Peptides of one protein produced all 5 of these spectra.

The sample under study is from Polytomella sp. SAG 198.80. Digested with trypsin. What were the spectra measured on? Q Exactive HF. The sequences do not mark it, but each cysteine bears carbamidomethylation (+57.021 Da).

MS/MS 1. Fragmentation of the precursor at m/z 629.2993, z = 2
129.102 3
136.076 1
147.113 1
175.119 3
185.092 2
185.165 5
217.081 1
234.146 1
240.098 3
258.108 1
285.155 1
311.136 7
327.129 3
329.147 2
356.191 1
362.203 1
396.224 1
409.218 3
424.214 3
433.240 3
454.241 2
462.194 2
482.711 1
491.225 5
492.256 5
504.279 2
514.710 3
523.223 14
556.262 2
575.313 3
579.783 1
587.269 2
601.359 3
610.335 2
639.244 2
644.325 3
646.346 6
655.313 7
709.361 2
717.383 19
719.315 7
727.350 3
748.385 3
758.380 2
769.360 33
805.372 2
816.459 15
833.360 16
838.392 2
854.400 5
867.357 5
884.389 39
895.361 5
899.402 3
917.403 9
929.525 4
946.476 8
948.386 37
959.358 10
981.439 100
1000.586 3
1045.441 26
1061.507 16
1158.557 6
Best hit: IVPDNYM[Oxidation]YAR
Match confidence: high
Fragment matches: {"immonium Y": 136.08, "y1": 175.12, "a2": 185.17, "internal-PDN": 327.13, "y3": 409.22, "y8-CH4SO++": 491.23, "y4-CH4SO": 492.26, "y8-NH3++": 514.71, "y8++": 523.22, "y5": 719.32, "y6-CH4SO": 769.36, "y6": 833.36, "y7-CH4SO": 884.39, "y7": 948.39, "y8-CH4SO": 981.44, "y8": 1045.44}

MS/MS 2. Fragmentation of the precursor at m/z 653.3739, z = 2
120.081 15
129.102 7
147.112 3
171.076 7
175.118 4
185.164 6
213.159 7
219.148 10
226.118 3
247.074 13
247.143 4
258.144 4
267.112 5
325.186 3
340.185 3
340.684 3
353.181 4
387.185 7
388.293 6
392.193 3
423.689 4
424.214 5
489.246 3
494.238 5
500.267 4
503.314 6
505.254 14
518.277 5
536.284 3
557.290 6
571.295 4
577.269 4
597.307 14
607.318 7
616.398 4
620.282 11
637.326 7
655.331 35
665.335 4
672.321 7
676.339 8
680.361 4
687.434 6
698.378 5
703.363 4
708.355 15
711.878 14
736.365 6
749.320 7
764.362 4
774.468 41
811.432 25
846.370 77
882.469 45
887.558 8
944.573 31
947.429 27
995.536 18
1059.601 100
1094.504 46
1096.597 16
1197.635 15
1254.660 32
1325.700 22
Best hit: FVDGISALDLKK
Match confidence: high
Fragment matches: {"immonium F": 120.08, "y1-H2O": 129.10, "y1": 147.11, "a2": 219.15, "b2": 247.14, "internal-GIS": 258.14, "internal-SALD": 387.19, "y3": 388.29, "y4": 503.31, "y5": 616.40, "y6": 687.43, "y7": 774.47, "y8": 887.56, "y9": 944.57, "y10": 1059.60}

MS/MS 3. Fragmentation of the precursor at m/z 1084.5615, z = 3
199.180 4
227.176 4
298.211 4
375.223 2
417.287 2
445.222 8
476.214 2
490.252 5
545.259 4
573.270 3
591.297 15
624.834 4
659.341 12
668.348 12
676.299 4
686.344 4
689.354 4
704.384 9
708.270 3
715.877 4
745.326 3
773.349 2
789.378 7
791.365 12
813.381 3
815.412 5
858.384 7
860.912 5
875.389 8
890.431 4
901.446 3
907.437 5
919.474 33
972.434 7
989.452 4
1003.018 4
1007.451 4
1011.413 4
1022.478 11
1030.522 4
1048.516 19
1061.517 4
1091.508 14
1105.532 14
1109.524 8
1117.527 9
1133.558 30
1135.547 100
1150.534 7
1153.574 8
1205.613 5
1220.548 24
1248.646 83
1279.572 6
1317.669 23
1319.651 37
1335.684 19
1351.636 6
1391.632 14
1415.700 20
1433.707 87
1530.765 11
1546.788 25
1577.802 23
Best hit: LIAFKPFSSAADSLEQINAISESQLTDDLK
Match confidence: high
Fragment matches: {"a2": 199.18, "b2": 227.18, "b3": 298.21, "y3": 375.22, "y4": 490.25, "y5": 591.30, "b12++": 624.83, "b13-H2O++": 659.34, "b13++": 668.35, "y6": 704.38, "b14-H2O++": 715.88, "y7-NH3": 815.41, "y8-H2O": 901.45, "y8": 919.47, "y9-H2O": 1030.52, "y9": 1048.52, "y10-H2O": 1117.53, "y10": 1135.55, "b12": 1248.65, "b13-H2O": 1317.67, "y12": 1319.65, "b13": 1335.68, "y13-H2O": 1415.70, "y13": 1433.71, "y14": 1546.79, "b15": 1577.80}

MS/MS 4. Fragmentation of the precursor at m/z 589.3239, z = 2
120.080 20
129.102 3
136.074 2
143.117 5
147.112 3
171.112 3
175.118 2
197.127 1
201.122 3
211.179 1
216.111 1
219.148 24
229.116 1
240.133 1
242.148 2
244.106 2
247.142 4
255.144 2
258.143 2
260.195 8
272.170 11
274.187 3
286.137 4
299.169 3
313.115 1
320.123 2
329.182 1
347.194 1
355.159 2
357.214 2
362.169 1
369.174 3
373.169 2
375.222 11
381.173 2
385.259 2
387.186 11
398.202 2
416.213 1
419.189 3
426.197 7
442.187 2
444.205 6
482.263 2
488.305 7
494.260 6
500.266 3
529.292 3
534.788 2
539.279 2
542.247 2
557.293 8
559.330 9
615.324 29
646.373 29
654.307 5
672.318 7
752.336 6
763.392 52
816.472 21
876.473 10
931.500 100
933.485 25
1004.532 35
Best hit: FVDGISALDLK
Match confidence: high
Fragment matches: {"immonium F": 120.08, "y1-H2O": 129.10, "internal-GI-CO": 143.12, "y1": 147.11, "internal-GI": 171.11, "internal-IS": 201.12, "a2": 219.15, "internal-LD": 229.12, "internal-GIS-H2O": 240.13, "b2": 247.14, "internal-GIS": 258.14, "y2": 260.20, "internal-DGI": 286.14, "internal-GISA": 329.18, "y3-H2O": 357.21, "b3": 362.17, "internal-DGIS": 373.17, "y3": 375.22, "internal-SALD": 387.19, "b4": 419.19, "y4": 488.31, "y6": 646.37, "y8": 816.47, "y9": 931.50}

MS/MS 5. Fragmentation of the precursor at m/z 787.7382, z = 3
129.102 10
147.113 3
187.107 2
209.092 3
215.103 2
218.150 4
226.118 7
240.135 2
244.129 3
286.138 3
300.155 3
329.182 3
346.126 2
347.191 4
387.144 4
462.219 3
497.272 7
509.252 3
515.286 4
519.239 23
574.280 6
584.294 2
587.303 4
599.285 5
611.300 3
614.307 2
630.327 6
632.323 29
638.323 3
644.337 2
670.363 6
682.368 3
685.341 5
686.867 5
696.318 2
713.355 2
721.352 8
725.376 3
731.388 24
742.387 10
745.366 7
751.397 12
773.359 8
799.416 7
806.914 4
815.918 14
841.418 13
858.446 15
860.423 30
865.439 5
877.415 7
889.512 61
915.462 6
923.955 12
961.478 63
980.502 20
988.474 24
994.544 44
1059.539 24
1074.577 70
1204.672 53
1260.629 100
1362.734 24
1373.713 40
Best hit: DKGTLSEEKLGELTEVLGDEAK
Match confidence: high
Fragment matches: {"y1-H2O": 129.10, "y1": 147.11, "y2": 218.15, "b2-H2O": 226.12, "b2": 244.13, "internal-LGD": 286.14, "internal-LGE": 300.16, "y3-H2O": 329.18, "internal-SEE": 346.13, "y3": 347.19, "y4": 462.22, "b5-H2O": 497.27, "b5": 515.29, "y5": 519.24, "b6-H2O": 584.29, "y6-H2O": 614.31, "y6": 632.32, "b12++": 644.34, "b7-H2O": 713.36, "y7": 731.39, "b14-H2O++": 742.39, "b14++": 751.40, "b15-H2O++": 806.91, "b15++": 815.92, "y8": 860.42, "b16++": 865.44, "y17-NH3++": 915.46, "y17++": 923.96, "y9": 961.48, "y18++": 980.50, "y20++": 1059.54, "y10": 1074.58, "y12": 1260.63, "y13": 1373.71}

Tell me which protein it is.
Nucleolar protein 56 (PPAR00522_LOCUS3301, A0A7S0YB79, Polytomella parva).

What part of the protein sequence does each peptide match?
LIAFKPFSSAADSLEQINAISESQLTDDLK (47-76), FVDGISALDLK (135-145), FVDGISALDLKK (135-146), IVPDNYMYAR (206-215), DKGTLSEEKLGELTEVLGDEAK (222-243).

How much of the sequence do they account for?
The protein has 478 residues and they cover 74 of them (15%).